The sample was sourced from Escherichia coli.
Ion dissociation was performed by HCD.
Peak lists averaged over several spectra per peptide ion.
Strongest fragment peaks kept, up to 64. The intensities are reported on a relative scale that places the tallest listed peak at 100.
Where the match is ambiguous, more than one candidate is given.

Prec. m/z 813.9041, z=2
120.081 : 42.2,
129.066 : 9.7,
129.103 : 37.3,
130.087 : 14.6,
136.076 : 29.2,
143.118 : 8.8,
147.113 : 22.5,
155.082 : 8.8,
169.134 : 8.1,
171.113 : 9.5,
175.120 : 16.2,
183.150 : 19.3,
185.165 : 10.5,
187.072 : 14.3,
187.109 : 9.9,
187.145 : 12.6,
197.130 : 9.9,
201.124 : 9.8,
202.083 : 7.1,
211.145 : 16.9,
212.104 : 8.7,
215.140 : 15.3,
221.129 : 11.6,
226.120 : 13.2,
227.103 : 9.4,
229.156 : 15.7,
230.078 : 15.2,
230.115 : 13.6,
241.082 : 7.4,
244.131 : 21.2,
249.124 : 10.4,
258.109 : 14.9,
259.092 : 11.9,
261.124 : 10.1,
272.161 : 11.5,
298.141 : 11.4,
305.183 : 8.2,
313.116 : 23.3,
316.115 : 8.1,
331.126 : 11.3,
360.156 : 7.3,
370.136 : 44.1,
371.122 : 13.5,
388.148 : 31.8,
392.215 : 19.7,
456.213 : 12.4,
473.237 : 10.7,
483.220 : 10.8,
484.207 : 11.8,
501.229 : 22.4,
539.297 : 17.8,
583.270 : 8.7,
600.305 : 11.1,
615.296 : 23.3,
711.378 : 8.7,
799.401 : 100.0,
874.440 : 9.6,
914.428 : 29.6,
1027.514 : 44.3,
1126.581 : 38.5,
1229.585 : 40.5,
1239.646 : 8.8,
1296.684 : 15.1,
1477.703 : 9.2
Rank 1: NN[Deamidated]TGLVIDPYFSGTK
Reliability: fairly confident, 90%
Alternative assignments: N[Deamidated]NTGLVIDPYFSGTK, doubtful, 10%
The doubt is over which residue is modified.
Modifications: deamidation on N2 | Molecular formula: C73H111N17O25 | Calculated mass: 1625.7937 Da | Bonds covered: 10 of 14 | Order not shown by the fragments: N1-N2, P9-F11, G13-T14
Ion assignments under the best match: 799.401 y7, 1027.514 y9, 370.136 b4-H2O, 120.081 imm. F, 1126.581 y10, 129.103 y1-H2O, 388.148 b4, 914.428 y8, 136.076 imm. Y, 313.116 b3-H2O, 147.113 y1, 501.229 b5, 392.215 y4, 230.078 b2, 1296.684 y12, 130.087 y1-NH3, 371.122 b4-NH3, 484.207 b5-NH3, 272.161 int TGL, 331.126 b3, 600.305 b6, 483.220 b5-H2O, 473.237 a5, 261.124 int PY, 171.113 int GL, 143.118 int GL-CO, 583.270 b6-NH3, 305.183 y3, 360.156 a4, 202.083 a2